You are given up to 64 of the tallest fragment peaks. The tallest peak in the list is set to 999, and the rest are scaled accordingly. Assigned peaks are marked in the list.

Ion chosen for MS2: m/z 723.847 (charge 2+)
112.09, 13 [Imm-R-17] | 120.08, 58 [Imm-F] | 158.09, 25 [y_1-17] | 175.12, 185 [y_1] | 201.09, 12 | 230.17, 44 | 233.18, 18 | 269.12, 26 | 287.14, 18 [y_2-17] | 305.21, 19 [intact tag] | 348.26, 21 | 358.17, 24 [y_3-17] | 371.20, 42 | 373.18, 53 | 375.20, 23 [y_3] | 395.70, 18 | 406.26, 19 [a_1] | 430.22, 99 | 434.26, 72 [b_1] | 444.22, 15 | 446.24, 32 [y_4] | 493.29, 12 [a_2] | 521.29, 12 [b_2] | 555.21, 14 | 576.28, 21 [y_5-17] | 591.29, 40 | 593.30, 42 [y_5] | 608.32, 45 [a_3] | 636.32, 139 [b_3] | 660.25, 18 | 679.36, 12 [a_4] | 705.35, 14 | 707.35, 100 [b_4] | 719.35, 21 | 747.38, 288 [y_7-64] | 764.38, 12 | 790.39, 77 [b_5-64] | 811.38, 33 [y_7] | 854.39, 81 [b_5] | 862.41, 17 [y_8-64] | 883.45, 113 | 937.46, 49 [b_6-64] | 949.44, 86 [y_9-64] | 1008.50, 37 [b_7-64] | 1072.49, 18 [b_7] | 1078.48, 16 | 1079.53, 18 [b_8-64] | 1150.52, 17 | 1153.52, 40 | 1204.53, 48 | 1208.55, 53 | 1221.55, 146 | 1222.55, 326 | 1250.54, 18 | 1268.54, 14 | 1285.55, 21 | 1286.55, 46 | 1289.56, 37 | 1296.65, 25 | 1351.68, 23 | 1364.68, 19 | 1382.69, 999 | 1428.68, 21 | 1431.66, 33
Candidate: [TMTpro]-ESDAM[Oxidation]FAAER (99%)
Modifications: a TMTpro tag on the N-terminus and oxidation on M5
Elemental formula: C54[13C]7H96N14[15N]2O22S
Calculated mass: 1445.6781 Da
Explained intensity: 39%
Source protein: Hepatocyte growth factor-regulated tyrosine kinase substrate (Hgs, Q99LI8)
Protein positions: 147-156
Measured neutral mass: 1445.679 Da
Order not fixed by the main ion series: A8-E9

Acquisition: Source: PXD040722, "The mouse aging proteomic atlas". The sample under study is from Mus musculus. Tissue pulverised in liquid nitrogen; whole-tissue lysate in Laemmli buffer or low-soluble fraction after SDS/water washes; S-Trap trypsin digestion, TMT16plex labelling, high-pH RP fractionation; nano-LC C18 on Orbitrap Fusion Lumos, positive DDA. Sample details: strain: C57BL/6J; genotype: wild type; mixed in run: ages 6, 15, 24 and 30 months. Protease: trypsin. Spectra from Orbitrap Fusion Lumos.